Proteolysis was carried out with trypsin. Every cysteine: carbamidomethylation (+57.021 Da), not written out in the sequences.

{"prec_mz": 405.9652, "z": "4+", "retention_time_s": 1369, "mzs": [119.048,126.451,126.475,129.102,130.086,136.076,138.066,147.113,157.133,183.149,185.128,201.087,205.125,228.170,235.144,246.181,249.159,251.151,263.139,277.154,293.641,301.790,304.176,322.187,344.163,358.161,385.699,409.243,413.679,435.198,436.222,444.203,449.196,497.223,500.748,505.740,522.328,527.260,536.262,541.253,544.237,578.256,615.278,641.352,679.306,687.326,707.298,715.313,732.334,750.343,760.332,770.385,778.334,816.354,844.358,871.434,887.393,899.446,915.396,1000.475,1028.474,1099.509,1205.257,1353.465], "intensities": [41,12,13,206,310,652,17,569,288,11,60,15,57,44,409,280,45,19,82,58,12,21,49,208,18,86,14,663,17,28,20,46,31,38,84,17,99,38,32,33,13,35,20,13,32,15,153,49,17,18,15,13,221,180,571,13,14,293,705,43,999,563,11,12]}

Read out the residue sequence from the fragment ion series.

Precursor at m/z 405.9652 and 4+, hence neutral mass 1619.832 Da.

y series (read from the C-terminus; start 19.018, water plus a proton):
y1 147.113: +128.095 = K
y2 246.181: +99.068 = V
y3 409.243: +163.062 = Y
y4 522.328: +113.085 = L/I
From the last y ion to the intact peptide (MH+): 1098.51 = a stretch that the mass alone does not identify

b ions: N-terminus first, starting mass one proton (1.007):
b2 185.128: +184.121 = a mass that would fit A + L/I
b3 322.187: +137.059 = H
b5 641.352: +319.165 = a mass that would fit R + Y
b6 770.385: +129.033 = E
b8 1028.474: +258.089 = tentatively E + E
b9 1099.509: +71.035 = A

Result: <184.121>H<319.165>E<258.089>ALYVK, incomplete where a mass is shown. L stands for leucine or isoleucine, which have the same mass.

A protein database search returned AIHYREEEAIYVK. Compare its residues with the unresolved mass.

The gap of 184.121 is AI, calculated 184.121.
The gap of 319.165 is YR, calculated 319.164.
The gap of 258.089 is EE, calculated 258.085.
The peptide's calculated mass is 1619.831 Da.

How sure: near certain, 99%
Matched peaks: [(129.102, "y1-H2O"), (130.086, "y1-NH3"), (136.076, "Y immonium"), (147.113, "y1"), (157.133, "a2"), (185.128, "b2"), (201.087, "internal EA"), (205.125, "y3++"), (228.170, "y2-H2O"), (235.144, "internal YV-CO"), (246.181, "y2"), (249.159, "internal IY-CO"), (251.151, "internal IH"), (263.139, "internal YV"), (277.154, "internal IY"), (304.176, "b3-H2O"), (322.187, "b3"), (385.699, "b6++"), (409.243, "y3"), (505.740, "b8-H2O++"), (522.328, "y4"), (541.253, "b9-H2O++"), (544.237, "internal REEE"), (578.256, "internal YREE"), (641.352, "b5"), (770.385, "b6"), (1000.475, "a8"), (1028.474, "b8"), (1099.509, "b9")]